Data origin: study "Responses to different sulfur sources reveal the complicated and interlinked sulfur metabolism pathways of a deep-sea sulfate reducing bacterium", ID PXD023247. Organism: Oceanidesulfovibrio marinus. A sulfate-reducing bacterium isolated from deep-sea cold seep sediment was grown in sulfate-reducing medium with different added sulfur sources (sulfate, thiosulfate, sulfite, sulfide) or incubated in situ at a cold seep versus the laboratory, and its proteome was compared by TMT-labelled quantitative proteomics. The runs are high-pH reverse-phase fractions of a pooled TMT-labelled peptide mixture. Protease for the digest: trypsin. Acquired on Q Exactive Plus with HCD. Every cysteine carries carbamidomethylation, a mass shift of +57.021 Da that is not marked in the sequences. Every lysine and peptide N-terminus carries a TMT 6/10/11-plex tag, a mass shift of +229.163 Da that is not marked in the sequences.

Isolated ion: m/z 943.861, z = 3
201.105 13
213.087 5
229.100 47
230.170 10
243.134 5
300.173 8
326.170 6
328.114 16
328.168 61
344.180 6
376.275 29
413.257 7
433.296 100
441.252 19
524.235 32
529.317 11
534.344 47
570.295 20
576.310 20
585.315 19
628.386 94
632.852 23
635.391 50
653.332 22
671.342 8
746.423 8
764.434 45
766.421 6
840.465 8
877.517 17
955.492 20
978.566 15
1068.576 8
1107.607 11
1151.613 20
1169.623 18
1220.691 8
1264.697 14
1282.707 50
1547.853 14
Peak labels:
| m/z | ion |
|---|---|
| 376.275 | y1 |
| 433.296 | y2 |
| 534.344 | y3 |
| 635.391 | y4 |
| 764.434 | y5 |
| 877.517 | y6 |
| 978.566 | y7 |
| 1107.607 | y8 |
| 1220.691 | y9 |
| 1547.853 | y12 |
| 529.317 | b3 |
| 628.386 | b4 |
| 840.465 | b6 |
| 955.492 | b7 |
| 1068.576 | b8 |
| 1169.623 | b9 |
| 1282.707 | b10 |
| 746.423 | y5-H2O |
| 1151.613 | b9-H2O |
| 1264.697 | b10-H2O |
| 201.105 | internal PM-CO |
| 213.087 | internal PD |
| 229.100 | internal PM |
| 243.134 | internal EL |
| 326.170 | internal LET-H2O |
| 328.114 | internal PDD |
| 328.168 | internal PMV |
| 344.180 | internal LET |
| 441.252 | internal IPMV |
| 570.295 | internal PMVLE |
| 671.342 | internal PMVLET |
| 230.170 | cleaved tag |
Sequence: GELVPDDITIPMVLETLETTGK (prob. 0.99)
Molecular formula: C120[13C]8H215N25[15N]2O41S
Share of listed intensity explained: 85%
Bonds covered: 16 of 21
Taxon: Oceanidesulfovibrio marinus